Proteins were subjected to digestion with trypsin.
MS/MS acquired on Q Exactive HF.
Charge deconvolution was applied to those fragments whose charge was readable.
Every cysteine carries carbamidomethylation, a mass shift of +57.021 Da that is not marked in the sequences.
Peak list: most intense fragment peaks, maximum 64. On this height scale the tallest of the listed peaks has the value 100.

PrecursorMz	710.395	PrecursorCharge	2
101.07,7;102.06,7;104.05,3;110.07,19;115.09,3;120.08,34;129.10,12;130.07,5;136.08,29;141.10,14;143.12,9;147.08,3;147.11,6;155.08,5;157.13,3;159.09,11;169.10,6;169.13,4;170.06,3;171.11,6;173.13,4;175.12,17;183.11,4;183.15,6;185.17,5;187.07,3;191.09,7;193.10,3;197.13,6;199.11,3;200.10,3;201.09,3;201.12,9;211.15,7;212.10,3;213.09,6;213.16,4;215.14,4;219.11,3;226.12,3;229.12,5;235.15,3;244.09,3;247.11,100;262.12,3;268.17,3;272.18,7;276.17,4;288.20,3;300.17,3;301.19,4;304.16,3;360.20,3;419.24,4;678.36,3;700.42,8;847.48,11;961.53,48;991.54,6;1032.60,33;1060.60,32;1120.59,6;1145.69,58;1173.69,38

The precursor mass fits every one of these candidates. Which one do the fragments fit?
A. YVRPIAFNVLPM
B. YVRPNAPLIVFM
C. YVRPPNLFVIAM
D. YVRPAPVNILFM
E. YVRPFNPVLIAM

YVRPIAFNVLPM, candidate A. Matched ions (b and y): 8 for A, 1 for B, 1 for C, 1 for D and 1 for E.

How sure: 99%
Peak assignments: 247.11 y2; 360.20 y3; 419.24 b3; 700.42 b6; 847.48 b7; 961.53 b8; 1060.60 b9; 1173.69 b10; 235.15 a2; 1032.60 a9; 1145.69 a10; 183.15 internal PI-CO; 185.17 internal VL-CO; 211.15 internal PI; 213.16 internal VL; 219.11 internal AF; 262.12 internal FN; 104.05 imm. M; 120.08 imm. F; 136.08 imm. Y